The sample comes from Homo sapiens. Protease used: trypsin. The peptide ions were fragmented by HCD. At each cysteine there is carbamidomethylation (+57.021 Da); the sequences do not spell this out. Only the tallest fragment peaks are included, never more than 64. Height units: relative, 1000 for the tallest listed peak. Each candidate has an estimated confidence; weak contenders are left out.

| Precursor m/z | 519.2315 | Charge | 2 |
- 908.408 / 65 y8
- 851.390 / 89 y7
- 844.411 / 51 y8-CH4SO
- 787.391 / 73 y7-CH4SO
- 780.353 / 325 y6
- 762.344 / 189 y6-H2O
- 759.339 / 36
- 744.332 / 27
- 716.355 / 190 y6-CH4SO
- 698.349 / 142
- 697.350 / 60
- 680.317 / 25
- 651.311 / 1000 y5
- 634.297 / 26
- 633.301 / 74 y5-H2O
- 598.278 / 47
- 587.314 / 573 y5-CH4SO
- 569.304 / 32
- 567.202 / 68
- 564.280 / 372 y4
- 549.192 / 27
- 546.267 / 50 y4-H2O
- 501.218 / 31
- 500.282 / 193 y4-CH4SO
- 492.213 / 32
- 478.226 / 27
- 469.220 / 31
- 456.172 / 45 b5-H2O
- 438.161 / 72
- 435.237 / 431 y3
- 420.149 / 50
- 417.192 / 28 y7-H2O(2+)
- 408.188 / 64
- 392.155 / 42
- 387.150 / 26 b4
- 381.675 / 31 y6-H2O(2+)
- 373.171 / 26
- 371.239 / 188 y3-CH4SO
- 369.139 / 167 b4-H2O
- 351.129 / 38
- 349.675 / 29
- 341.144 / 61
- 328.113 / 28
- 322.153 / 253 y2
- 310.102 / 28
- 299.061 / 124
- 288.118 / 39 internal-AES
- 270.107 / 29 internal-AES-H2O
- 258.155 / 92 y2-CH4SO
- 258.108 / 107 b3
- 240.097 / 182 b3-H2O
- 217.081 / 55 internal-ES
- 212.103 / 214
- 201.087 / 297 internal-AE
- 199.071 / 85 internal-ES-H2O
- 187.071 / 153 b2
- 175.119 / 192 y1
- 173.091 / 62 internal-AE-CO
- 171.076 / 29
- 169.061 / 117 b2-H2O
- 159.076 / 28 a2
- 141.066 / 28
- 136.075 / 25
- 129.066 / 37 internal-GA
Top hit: EGAESELM[+15.9949]R
Match confidence: 0.99
Formula: C40H68N12O18S
Theoretical neutral mass: 1036.4495 Da
Backbone bonds with an ion: 8 of 8
Protein: Proenkephalin-B (PDYN, P01213)